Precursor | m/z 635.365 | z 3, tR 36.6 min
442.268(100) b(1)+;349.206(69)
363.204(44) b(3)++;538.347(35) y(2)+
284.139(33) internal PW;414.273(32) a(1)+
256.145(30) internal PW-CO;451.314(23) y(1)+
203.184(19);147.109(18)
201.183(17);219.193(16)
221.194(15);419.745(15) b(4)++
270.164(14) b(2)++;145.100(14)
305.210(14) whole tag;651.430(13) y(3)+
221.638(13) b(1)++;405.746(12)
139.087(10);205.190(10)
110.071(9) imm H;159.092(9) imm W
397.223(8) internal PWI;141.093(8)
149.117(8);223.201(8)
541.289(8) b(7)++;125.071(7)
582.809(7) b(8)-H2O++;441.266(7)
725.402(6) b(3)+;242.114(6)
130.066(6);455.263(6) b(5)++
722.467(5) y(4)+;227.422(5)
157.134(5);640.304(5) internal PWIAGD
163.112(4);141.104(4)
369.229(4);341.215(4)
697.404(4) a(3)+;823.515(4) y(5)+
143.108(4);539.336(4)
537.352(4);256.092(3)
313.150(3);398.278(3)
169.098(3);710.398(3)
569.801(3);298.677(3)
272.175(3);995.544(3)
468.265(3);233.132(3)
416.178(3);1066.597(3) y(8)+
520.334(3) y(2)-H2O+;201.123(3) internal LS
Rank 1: (+304.21)-HPWIAGDTALSK(+304.21)
Chance of being right: 0.99
Mods: an iTRAQ 8-plex tag on the N-terminus and an iTRAQ 8-plex tag on K12; Calculated mass: 1903.0777 Da; Bonds covered: 10 of 11; Residues the ladder does not order: G6-D7

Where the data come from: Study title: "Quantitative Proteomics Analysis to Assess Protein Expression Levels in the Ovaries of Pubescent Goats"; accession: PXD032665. The analysed material came from Capra hircus. Recorded for this sample: strain: Anhui white goat; material: ovary; itraq mix: prepubertal and pubertal ovaries. The protease here was trypsin. Tandem mass spectra were obtained on Q Exactive HF.